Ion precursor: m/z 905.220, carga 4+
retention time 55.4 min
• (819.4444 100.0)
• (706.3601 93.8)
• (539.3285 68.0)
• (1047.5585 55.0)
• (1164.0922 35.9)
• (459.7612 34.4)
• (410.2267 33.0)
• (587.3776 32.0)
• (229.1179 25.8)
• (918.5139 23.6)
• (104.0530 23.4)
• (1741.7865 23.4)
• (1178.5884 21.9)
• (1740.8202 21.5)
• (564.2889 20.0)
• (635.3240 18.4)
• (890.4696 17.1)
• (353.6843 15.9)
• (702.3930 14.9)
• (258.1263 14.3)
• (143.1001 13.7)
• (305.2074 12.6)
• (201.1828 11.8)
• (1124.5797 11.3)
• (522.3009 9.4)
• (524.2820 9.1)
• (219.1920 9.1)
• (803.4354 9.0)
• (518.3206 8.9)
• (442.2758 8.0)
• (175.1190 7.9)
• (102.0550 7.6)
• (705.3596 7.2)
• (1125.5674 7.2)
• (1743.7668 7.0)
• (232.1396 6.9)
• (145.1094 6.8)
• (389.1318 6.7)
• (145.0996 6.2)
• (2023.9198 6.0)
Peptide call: (itraq8)-SGDAAIVEMIPGK(itraq8)PMC(cam)VESFSTYPPLGR
Estimated confidence: confident
PTMs: an iTRAQ 8-plex tag on the N-terminus, an iTRAQ 8-plex tag on K13 and carbamidomethylation on C16
Formula: C146[13C]14H257N39[15N]2O47S3
Monoisotopic mass: 3616.8553 Da
Cleavages seen: 17 of 27
Taxon: Ctenopharyngodon idella
Precursor neutral mass: 3616.851 Da
Order not fixed by the main ion series: S1-D3, P11-K13, P14-E18, S19-F20, P25-L26
Peak annotations:
m/z 819.4444: b6
m/z 706.3601: b5
m/z 539.3285: y5
m/z 1047.5585: b8
m/z 1164.0922: y18++
m/z 587.3776: int. PGK(itraq8)
m/z 229.1179: int. VE
m/z 918.5139: b7
m/z 104.0530: imm. M
m/z 1178.5884: b9
m/z 1740.8202: y15
m/z 564.2889: b3
m/z 635.3240: b4
m/z 890.4696: y8
m/z 702.3930: y6
m/z 1124.5797: y10
m/z 522.3009: y5-NH3
m/z 803.4354: y7
m/z 442.2758: y4
m/z 175.1190: y1
m/z 102.0550: imm. E
m/z 232.1396: y2
m/z 389.1318: int. PMC(cam)

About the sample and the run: Proteins were cut into peptides with trypsin. Which instrument? Q Exactive.